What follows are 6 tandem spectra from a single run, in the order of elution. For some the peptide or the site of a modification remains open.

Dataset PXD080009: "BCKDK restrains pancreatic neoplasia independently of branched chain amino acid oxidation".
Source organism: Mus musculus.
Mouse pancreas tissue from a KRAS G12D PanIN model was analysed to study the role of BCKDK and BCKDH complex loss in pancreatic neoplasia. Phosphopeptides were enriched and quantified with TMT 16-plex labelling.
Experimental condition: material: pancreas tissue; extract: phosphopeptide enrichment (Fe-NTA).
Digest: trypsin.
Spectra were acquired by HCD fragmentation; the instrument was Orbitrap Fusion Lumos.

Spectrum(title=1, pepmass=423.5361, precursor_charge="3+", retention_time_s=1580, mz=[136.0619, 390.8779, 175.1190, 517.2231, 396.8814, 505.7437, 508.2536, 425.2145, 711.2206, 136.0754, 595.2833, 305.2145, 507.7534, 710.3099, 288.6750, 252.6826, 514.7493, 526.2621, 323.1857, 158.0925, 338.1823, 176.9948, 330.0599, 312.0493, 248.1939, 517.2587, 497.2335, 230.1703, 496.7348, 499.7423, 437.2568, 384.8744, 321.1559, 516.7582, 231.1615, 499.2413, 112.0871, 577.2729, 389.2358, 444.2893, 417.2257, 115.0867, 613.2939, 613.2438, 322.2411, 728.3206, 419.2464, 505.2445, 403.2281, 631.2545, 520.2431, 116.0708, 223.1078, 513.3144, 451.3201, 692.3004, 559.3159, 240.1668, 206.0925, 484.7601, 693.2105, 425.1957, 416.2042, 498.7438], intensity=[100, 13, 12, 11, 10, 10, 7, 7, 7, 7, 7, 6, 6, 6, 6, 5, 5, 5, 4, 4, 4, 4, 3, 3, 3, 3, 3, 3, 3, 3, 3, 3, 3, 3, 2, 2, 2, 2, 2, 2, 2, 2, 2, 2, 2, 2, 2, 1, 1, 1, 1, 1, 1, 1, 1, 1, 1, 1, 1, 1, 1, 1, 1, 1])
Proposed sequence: [TMTpro]-RDS[Phospho]TSYR - secure, 98%
Matched intensity: 30%
Cleavages seen: 6 of 6
Neutral mass: 1267.586 Da
Fragment matches: y1 +R = 175.12, y2 +Y = 338.18, y3 +S = 425.21, y4 +T = 526.26, b1++ +[TMTpro]-R = 231.16, b2++ +D = 288.68, y1-NH3 = 158.09, y2-NH3 = 321.16, y4-H2O = 508.25, y5-H3PO4 = 595.28, y6-H3PO4 = 710.31, b2-NH3 = 559.32, b3-H3PO4++ = 323.19, b5-H3PO4++ = 417.23, prec-H3PO4+++ = 390.88, imm R-NH3 = 112.09, imm Y = 136.08, whole tag = 305.21

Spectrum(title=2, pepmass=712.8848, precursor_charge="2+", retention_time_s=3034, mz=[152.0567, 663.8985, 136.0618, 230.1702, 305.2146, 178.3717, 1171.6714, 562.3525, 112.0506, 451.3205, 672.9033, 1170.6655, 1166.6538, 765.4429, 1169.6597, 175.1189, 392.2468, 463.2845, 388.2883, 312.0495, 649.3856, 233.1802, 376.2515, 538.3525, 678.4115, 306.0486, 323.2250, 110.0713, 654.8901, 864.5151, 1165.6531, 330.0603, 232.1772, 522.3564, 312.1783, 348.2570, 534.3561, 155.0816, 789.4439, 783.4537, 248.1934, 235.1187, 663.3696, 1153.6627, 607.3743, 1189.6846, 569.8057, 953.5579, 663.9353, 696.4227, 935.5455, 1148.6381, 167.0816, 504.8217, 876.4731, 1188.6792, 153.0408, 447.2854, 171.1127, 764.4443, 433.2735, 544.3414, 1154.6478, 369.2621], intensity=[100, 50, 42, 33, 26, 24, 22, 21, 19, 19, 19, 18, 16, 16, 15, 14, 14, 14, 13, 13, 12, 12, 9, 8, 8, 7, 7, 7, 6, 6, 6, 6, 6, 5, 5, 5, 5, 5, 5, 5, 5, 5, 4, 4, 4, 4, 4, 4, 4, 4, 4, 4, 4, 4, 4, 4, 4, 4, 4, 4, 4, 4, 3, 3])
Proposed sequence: [TMTpro]-SAVSAS[Phospho]SK[TMTpro] - probable, 95%
Matched intensity: 30%
Cleavages seen: 6 of 7
Neutral mass: 1423.755 Da
Fragment matches: y1 +K[TMTpro] = 451.32, y2 +S = 538.35, b1 +[TMTpro]-S = 392.25, b2 +A = 463.28, b3 +V = 562.35, b4 +S = 649.39, y3-H3PO4 = 607.37, y4-H3PO4 = 678.41, y5-H3PO4 = 765.44, y6-H3PO4 = 864.52, y7-H3PO4 = 935.55, b3-H2O = 544.34, b6-H3PO4 = 789.44, b7-H3PO4 = 876.47, a3 = 534.36, prec-H3PO4++ = 663.90, whole tag = 305.21

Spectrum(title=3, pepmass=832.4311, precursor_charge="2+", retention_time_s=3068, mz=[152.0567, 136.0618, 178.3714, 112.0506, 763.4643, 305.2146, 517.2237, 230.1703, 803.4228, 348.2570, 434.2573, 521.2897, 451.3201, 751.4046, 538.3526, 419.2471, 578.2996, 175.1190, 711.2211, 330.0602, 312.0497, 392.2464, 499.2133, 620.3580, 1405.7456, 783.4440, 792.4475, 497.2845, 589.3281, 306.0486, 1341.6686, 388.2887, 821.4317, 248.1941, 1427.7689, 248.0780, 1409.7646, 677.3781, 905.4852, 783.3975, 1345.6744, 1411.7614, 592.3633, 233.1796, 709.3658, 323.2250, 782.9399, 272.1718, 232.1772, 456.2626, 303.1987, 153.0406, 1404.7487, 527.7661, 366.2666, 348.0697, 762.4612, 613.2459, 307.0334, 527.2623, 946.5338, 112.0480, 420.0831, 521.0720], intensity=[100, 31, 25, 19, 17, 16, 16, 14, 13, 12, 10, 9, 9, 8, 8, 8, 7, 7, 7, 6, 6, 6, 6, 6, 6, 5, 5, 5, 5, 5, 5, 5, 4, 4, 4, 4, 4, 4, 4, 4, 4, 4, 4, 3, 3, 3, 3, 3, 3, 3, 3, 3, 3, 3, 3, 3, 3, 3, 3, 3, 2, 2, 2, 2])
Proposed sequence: [TMTpro]-ESVGGS[Phospho]PQSK[TMTpro] - secure, 99%
Matched intensity: 20%
Cleavages seen: 7 of 9
Neutral mass: 1662.848 Da
Fragment matches: y1 +K[TMTpro] = 451.32, y2 +S = 538.35, y4 +PQ = 763.46, b1 +[TMTpro]-E = 434.26, b2 +S = 521.29, b3 +V = 620.36, b4 +G = 677.38, y7-H3PO4 = 946.53, b6-H3PO4 = 803.42, a3 = 592.36, prec-H3PO4++ = 783.44, whole tag = 305.21

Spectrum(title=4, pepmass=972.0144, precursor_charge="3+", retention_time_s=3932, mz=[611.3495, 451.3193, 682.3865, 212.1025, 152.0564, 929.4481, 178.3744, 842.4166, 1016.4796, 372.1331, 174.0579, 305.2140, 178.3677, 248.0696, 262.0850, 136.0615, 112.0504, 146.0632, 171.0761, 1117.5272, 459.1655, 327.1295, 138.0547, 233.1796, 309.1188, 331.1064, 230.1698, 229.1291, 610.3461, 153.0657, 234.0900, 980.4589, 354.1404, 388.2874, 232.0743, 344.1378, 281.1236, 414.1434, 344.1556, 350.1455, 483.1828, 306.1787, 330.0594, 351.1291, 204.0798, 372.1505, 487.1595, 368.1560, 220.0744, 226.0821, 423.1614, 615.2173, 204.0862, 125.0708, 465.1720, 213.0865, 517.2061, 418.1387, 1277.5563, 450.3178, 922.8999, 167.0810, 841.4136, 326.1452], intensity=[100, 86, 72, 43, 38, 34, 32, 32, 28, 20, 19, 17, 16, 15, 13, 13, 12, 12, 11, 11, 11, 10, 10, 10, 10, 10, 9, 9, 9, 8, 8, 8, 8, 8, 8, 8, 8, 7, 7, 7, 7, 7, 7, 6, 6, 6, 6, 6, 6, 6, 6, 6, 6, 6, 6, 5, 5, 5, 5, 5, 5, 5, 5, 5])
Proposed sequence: [Acetyl]-MDPNC[Carbamidomethyl]S[Phospho]C[Carbamidomethyl]STGGSC[Carbamidomethyl]TC[Carbamidomethyl]TSSC[Carbamidomethyl]AC[Carbamidomethyl]K[TMTpro] - outside chance, 25% / [Acetyl]-MDPNC[Carbamidomethyl]SC[Carbamidomethyl]S[Phospho]TGGSC[Carbamidomethyl]TC[Carbamidomethyl]TSSC[Carbamidomethyl]AC[Carbamidomethyl]K[TMTpro] - outside chance, 20% / [Acetyl]-MDPNC[Carbamidomethyl]SC[Carbamidomethyl]STGGS[Phospho]C[Carbamidomethyl]TC[Carbamidomethyl]TSSC[Carbamidomethyl]AC[Carbamidomethyl]K[TMTpro] - outside chance, 20% / [Acetyl]-MDPNC[Carbamidomethyl]SC[Carbamidomethyl]ST[Phospho]GGSC[Carbamidomethyl]TC[Carbamidomethyl]TSSC[Carbamidomethyl]AC[Carbamidomethyl]K[TMTpro] - outside chance, 10%
The site of the modification is ambiguous.
Neutral mass: 2913.021 Da
Fragment matches, assuming the first: y1 +K[TMTpro] = 451.32, y2 +C[Carbamidomethyl] = 611.35, y2++ = 306.18, y3 +A = 682.39, y4 +C[Carbamidomethyl] = 842.42, y5 +S = 929.45, y6 +S = 1016.48, y7 +T = 1117.53, y8 +C[Carbamidomethyl] = 1277.56, b1 +[Acetyl]-M = 174.06, a1 = 146.06, internal C[Carbamidomethyl]A-CO = 204.08, internal PN = 212.10, internal DP = 213.09, internal C[Carbamidomethyl]S-CO = 220.07, internal C[Carbamidomethyl]A = 232.07, internal C[Carbamidomethyl]T-CO = 234.09, internal C[Carbamidomethyl]S = 248.07, internal C[Carbamidomethyl]T = 262.09, internal DPN = 327.13, internal PNC[Carbamidomethyl] = 372.13, internal DPNC[Carbamidomethyl] = 487.16, whole tag = 305.21

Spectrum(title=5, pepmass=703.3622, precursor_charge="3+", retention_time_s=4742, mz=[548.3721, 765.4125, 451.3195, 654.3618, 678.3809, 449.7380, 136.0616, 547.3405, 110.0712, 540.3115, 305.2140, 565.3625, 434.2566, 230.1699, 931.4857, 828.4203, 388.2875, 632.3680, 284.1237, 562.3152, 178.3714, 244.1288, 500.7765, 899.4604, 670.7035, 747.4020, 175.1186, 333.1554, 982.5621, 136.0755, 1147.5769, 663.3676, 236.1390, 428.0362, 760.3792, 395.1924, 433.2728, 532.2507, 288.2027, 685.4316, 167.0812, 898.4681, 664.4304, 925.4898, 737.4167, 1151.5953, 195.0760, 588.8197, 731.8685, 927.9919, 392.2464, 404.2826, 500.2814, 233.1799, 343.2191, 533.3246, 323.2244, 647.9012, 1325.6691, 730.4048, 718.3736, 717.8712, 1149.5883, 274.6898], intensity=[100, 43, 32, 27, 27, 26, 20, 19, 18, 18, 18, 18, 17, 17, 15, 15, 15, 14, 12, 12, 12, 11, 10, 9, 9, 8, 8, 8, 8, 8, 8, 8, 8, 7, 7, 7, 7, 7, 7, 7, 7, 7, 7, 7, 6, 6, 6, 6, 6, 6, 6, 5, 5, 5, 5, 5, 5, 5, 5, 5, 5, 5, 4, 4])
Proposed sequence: [TMTpro]-ELMSPS[Phospho]PPAEHPK[TMTpro] - probable, 95%
Matched intensity: 49%
Cleavages seen: 9 of 12
Neutral mass: 2107.065 Da
Fragment matches: y1 +K[TMTpro] = 451.32, y2 +P = 548.37, y2++ = 274.69, y3 +H = 685.43, y3++ = 343.22, y6 +PAE = 982.56, y7++ +P = 540.31, b1 +[TMTpro]-E = 434.26, b2 +L = 547.34, b3 +M = 678.38, b4 +S = 765.41, b4-H2O = 747.40, b6-H3PO4 = 931.49, b10-H3PO4 = 1325.67, b11-H3PO4++ = 731.87, a4 = 737.42, prec-H3PO4+++ = 670.70, internal PPAE = 395.19, internal PPAEH = 532.25, imm H = 110.07, whole tag = 305.21

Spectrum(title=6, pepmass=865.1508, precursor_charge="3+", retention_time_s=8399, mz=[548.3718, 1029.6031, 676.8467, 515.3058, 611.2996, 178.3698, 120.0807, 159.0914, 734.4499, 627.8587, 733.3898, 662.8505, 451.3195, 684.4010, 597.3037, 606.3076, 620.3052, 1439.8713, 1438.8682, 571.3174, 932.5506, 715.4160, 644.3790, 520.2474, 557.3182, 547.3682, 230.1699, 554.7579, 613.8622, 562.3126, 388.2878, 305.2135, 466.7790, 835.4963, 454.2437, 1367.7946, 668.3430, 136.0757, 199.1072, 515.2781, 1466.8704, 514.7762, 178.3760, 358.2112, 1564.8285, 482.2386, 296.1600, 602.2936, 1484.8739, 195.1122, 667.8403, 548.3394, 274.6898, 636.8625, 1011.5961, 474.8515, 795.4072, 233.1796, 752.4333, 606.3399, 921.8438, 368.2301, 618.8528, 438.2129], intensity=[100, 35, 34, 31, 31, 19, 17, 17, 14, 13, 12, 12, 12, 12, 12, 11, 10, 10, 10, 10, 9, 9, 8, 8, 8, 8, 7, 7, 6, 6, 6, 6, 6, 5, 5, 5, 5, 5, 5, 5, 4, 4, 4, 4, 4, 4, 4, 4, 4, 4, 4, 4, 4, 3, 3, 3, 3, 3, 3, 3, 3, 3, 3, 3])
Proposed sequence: [TMTpro]-RNS[Phospho]APESILLVPPTWPK[TMTpro] - secure, 98%
Matched intensity: 71%
Cleavages seen: 10 of 16
Neutral mass: 2592.431 Da
Fragment matches: y1 +K[TMTpro] = 451.32, y2 +P = 548.37, y2++ = 274.69, y3 +W = 734.45, y4 +T = 835.50, y5 +P = 932.55, y5++ = 466.78, y6 +P = 1029.60, y6++ = 515.31, b6++ = 520.25, b8++ +SI = 620.31, b9++ +L = 676.85, b10++ +L = 733.39, b11 +V = 1564.83, y6-H2O = 1011.60, b3-H3PO4 = 644.38, b4-H3PO4 = 715.42, b4-H3PO4++ = 358.21, b7-H3PO4++ = 514.78, b7-H2O++ = 554.76, b8-H3PO4++ = 571.32, b8-H2O++ = 611.30, b9-H3PO4++ = 627.86, b9-H2O++ = 667.84, b10-H3PO4 = 1367.79, b10-H3PO4++ = 684.40, b11-H3PO4 = 1466.87, a2 = 547.37, internal PP = 195.11, internal PT = 199.11, internal PPT = 296.16, internal PPTW = 482.24, imm W = 159.09, whole tag = 305.21, b7-H3PO4++ isotope = 515.28, b9-H2O++ isotope = 668.34